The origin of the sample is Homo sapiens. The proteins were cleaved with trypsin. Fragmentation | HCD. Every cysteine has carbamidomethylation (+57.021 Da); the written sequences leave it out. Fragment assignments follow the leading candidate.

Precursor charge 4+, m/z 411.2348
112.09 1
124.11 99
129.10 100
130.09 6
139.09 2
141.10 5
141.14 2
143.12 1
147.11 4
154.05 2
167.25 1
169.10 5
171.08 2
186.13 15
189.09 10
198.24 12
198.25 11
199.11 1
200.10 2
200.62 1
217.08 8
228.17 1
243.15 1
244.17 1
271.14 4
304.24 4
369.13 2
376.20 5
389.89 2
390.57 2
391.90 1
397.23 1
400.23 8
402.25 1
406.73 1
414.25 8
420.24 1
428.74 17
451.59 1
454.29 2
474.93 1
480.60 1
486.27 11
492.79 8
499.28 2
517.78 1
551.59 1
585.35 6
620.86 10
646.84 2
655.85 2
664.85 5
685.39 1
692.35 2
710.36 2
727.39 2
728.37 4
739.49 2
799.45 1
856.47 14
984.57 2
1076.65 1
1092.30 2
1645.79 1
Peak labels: 147.11 y1 | 799.45 y8 | 400.23 y8 2+ | 856.47 y9 | 428.74 y9 2+ | 984.57 y10 | 492.79 y10 2+ | 585.35 y12 2+ | 390.57 y12 3+ | 620.86 y13 2+ | 414.25 y13 3+ | 685.39 y14 2+ | 486.27 y15 3+ | 186.13 b2 | 499.28 b11 2+ | 129.10 y1-H2O | 130.09 y1-NH3 | 169.10 b2-NH3 | 406.73 p-H2O 4+ | 112.09 Imm-R-NH3
Putative peptide: GKSEAGKKGPGRPTGSK, 0.99
Elemental formula: C68H120N24O23; Monoisotopic mass: 1640.8958 Da; Precursor mass error: +8.7 ppm; Matched intensity: 51%; Bonds covered: 9 of 16; From protein: High mobility group protein B2 (HMGB2, P26583); Taxon: Homo sapiens; Residues whose order the peaks leave open: G1-K2, G6-K7, P10-G11, R12-S16